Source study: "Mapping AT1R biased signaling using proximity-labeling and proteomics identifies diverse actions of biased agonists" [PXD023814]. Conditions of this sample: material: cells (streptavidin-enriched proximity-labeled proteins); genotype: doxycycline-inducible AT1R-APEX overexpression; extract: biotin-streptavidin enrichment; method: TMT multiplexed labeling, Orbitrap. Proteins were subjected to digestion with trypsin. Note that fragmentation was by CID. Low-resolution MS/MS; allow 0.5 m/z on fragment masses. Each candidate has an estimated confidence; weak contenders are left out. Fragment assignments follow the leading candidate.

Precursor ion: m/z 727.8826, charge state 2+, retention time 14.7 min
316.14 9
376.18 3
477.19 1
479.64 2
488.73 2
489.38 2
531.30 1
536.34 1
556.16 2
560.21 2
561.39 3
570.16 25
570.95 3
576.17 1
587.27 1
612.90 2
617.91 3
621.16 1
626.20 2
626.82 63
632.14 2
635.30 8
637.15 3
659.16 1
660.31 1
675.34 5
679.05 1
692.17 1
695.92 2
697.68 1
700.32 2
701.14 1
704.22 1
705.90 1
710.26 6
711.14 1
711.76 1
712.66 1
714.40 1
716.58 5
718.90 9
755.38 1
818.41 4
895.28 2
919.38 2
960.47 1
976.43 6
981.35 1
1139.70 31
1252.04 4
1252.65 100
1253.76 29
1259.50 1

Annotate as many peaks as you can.
* 316.14 = y3
* 637.15 = y6
* 718.90 = p-18(2+)
* 818.41 = b6
* 919.38 = b7
* 976.43 = b8
* 1139.70 = b9
* 1252.65 = b10
* 1253.76 = b10+i

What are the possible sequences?
  [TMT6plex]-SLTTGETGYIPS (99%)

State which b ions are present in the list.
b6, b7, b8, b9 and b10.

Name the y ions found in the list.
y3 and y6.

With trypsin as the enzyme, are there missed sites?
It has none.